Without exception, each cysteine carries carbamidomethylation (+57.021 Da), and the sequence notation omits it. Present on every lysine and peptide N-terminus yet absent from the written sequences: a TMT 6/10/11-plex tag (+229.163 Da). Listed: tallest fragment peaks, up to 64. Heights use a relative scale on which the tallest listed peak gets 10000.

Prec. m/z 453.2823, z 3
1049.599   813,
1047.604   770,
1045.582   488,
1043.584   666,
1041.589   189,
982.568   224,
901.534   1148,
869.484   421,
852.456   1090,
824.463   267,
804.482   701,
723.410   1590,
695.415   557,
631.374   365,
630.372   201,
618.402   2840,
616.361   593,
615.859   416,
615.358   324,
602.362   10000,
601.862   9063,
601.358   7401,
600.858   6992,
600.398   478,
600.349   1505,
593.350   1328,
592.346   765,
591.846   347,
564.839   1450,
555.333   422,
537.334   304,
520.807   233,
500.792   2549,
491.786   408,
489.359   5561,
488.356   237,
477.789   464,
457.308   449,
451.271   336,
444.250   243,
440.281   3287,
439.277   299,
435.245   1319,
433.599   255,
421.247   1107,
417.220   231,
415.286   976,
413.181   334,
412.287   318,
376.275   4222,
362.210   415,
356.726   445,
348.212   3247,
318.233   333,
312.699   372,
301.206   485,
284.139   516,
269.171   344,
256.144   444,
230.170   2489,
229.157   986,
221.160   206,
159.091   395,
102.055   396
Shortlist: {"ARPWELK": "99%"}
PTMs: only the fixed ones; Elemental formula: C58[13C]8H106N14[15N]2O14; Calculated monoisotopic mass: 1356.8284 Da; Precursor mass error: -2.4 ppm; Cleavages seen: 6 of 6; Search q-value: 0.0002; Order taken from the database: none
Ion assignments: y_2 = 489.359, y_1 = 376.275, b_2-NH3 = 440.281, y_3 = 618.402, whole tag = 230.170, b_4-NH3 = 723.410, b_5^2 = 435.245, y_5 = 901.534, b_5-NH3 = 852.456, b_2^2 = 229.157, y_4 = 804.482, b_1 = 301.206, b_2 = 457.308, b_5 = 869.484, b_4-NH3^2 = 362.210, b_6^2 = 491.786, immonium E = 102.055, immonium W = 159.091, b_3-NH3^2 = 269.171, y_5^2 = 451.271, internal-PWE = 413.181, b_3-NH3 = 537.334, y_6-NH3^2 = 520.807, b_6 = 982.568

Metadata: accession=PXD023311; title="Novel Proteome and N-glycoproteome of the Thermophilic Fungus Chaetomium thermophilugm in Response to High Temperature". Organism(s): Thermochaetoides thermophila. Conditions of this sample: strain: CGMCC 3.17990; material: mycelium; medium: CCM medium; time: 3 days growth; temperature: 30, 50 and 55 °C mixed in one TMT set; fraction: 3. The protease used was trypsin. Spectra from Q Exactive Plus, fragmentation method HCD.